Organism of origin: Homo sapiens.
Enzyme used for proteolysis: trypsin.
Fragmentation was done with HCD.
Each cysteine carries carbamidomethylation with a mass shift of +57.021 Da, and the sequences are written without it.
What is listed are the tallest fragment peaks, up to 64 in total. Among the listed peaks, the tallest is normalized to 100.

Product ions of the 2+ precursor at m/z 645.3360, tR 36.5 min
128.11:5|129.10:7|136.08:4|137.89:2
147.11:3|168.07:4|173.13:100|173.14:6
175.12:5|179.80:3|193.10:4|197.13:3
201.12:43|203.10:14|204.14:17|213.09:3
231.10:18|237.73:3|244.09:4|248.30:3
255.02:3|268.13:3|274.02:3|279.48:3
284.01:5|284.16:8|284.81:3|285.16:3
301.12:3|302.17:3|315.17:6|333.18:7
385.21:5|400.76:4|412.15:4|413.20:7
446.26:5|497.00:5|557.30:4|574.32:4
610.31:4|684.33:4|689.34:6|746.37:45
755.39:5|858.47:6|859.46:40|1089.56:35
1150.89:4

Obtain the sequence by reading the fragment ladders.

The 2+ precursor at m/z 645.3360 corresponds to a neutral mass of 1288.657 Da.

We read the y series from the C-terminus, starting from water plus a proton (19.018):
y1 147.11: +128.09 = K
y2 204.14: +57.03 = G
y3 333.18: +129.04 = E
y4 446.26: +113.08 = L/I
y5 574.32: +128.06 = Q
y7 746.37: +172.05 = a gap that fits D + G (order open)
y8 859.46: +113.09 = L/I
y10 1089.56: +230.10 = a gap that fits E + T, or M + V (order open)
Interval from the last y ion to the full peptide (MH+): 200.10 = a gap that fits L/I + S, or T + V (order open)

b ladder as read from the N-terminus, with a proton (1.007) as the base:
b2 201.12: +200.11 = a gap that fits L/I + S, or T + V (order open)
b3 302.17: +101.05 = T

The complement of y 859.46 lies 129.04 from b 302.17: E

What the steps support is {200.11}TEL{172.05}QLEGK; they leave the rest open. Read L as L or I.

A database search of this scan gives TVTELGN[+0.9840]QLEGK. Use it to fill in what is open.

200.11 = TV (calculated 200.116)
172.05 = GN[+0.9840] (calculated 172.048)
The peptide's calculated mass is 1288.651 Da.

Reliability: 98%
Explained peaks:
129.10 y1-H2O
147.11 y1
173.13 a2
201.12 b2
203.10 internal TE-CO
204.14 y2
213.09 internal TE-H2O
231.10 internal TE
244.09 internal N[+0.9840]Q
284.16 b3-H2O
301.12 internal GN[+0.9840]Q
302.17 b3
315.17 y3-H2O
333.18 y3
413.20 b4-H2O
446.26 y4
557.30 y5-NH3
574.32 y5
746.37 y7
859.46 y8
1089.56 y10